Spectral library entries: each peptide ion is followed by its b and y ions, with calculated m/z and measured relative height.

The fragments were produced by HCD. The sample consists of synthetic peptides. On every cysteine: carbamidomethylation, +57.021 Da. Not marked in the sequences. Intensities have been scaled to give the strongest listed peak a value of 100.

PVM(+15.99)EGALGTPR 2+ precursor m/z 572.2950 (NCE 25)
{175.119, 2} "y1+"
{197.128, 47} "b2+"
{272.172, 25} "y2+"
{344.164, 41} "b3+"
{373.219, 9} "y3+"
{430.241, 48} "y4+"
{473.206, 28} "b4+"
{474.234, 39} "y9++"
{523.769, 20} "y10++"
{530.228, 5} "b5+"
{543.325, 25} "y5+"
{601.265, 19} "b6+"
{614.362, 15} "y6+"
{671.383, 46} "y7+"
{714.349, 22} "b7+"
{771.371, 6} "b8+"
{800.426, 48} "y8+"
{872.418, 9} "b9+"
{947.461, 100} "y9+"
{1046.530, 11} "y10+"

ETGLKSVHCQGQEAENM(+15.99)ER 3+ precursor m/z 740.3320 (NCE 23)
{570.777, 100} "b10++"
{663.317, 100} "b12++"
{684.269, 100} "y11++"
{727.838, 100} "b13++"
{1079.442, 100} "y9+"

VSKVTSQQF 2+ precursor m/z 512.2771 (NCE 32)
{166.086, 100} "y1+"
{187.108, 31} "b2+"
{294.145, 42} "y2+"
{315.203, 30} "b3+"
{365.708, 24} "b7++"
{414.271, 34} "b4+"
{515.319, 23} "b5+"
{730.409, 41} "b7+"
{837.446, 29} "y7+"
{924.479, 65} "y8+"

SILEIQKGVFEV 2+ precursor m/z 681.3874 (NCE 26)
{118.086, 12} "y1+"
{201.123, 92} "b2+"
{247.129, 25} "y2+"
{314.207, 42} "b3+"
{394.197, 29} "y3+"
{435.258, 6} "b8++"
{443.250, 62} "b4+"
{460.266, 6} "y8++"
{484.792, 6} "b9++"
{550.287, 3} "y5+"
{556.334, 21} "b5+"
{558.327, 8} "b10++"
{581.329, 23} "y10++"
{622.848, 12} "b11++"
{678.382, 32} "y6+"
{684.393, 12} "b6+"
{806.441, 47} "y7+"
{812.488, 4} "b7+"
{869.509, 18} "b8+"
{919.525, 74} "y8+"
{968.578, 100} "b9+"
{1048.567, 69} "y9+"
{1115.646, 58} "b10+"
{1161.651, 72} "y10+"
{1244.688, 15} "b11+"

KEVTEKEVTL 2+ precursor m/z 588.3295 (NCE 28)
{132.102, 12} "y1+"
{233.150, 100} "y2+"
{258.145, 15} "b2+"
{332.218, 4} "y3+"
{357.213, 35} "b3+"
{422.724, 10} "b7++"
{458.261, 47} "b4+"
{461.261, 2} "y4+"
{472.258, 34} "b8++"
{522.782, 67} "b9++"
{587.304, 44} "b5+"
{589.356, 14} "y5+"
{715.398, 13} "b6+"
{718.398, 9} "y6+"
{819.446, 27} "y7+"
{844.441, 17} "b7+"
{918.514, 37} "y8+"
{943.509, 55} "b8+"
{1044.557, 6} "b9+"
{1047.557, 28} "y9+"